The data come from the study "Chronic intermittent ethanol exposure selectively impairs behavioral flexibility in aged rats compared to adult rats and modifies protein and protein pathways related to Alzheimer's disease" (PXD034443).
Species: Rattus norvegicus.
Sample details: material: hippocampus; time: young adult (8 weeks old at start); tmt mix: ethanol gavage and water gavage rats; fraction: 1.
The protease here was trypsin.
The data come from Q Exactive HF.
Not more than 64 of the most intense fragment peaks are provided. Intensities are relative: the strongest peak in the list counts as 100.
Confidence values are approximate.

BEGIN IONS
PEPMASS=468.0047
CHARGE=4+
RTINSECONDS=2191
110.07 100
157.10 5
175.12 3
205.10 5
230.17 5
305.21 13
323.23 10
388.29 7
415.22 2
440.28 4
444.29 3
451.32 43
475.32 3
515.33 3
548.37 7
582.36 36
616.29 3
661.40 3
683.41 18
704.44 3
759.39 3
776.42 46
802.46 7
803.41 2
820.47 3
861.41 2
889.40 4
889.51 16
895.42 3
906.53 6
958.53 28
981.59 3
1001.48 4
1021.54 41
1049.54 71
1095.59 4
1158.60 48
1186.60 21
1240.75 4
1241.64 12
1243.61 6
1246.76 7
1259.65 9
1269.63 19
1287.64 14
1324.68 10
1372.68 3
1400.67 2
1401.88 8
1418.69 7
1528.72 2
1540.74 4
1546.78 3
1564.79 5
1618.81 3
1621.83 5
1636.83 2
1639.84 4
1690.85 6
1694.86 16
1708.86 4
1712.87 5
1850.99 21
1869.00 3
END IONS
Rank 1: [+304.2071]-RAEDLC[+57.0215]HTMK[+304.2071] - 99%
PTMs: a TMTpro tag on the N-terminus, carbamidomethylation on C6 and a TMTpro tag on K10; Formula: C66[13C]14H135N19[15N]4O23S2; Theoretical neutral mass: 1867.9894 Da; Mass error: +0.2 ppm; Share of listed intensity explained: 68%; Protein: Leucine zipper protein 1 (Luzp1, Q9ESV1); Position in protein: 84-93; Taxon: Rattus norvegicus
Explained peaks: 110.07 (imm. H); 305.21 (tag ion); 451.32 (y1+); 515.33 (b2-NH3+); 582.36 (y2+); 661.40 (b3+); 683.41 (y3+); 759.39 (b4-NH3+); 776.42 (b4+); 802.46 (y4-H2O+); 820.47 (y4+); 889.51 (b5+); 1021.54 (a6+); 1049.54 (b6+); 1158.60 (a7+); 1186.60 (b7+); 1259.65 (a8+); 1269.63 (b8-H2O+); 1287.64 (b8+); 1400.67 (b9-H2O+); 1418.69 (b9+); 1869.00 (precursor+)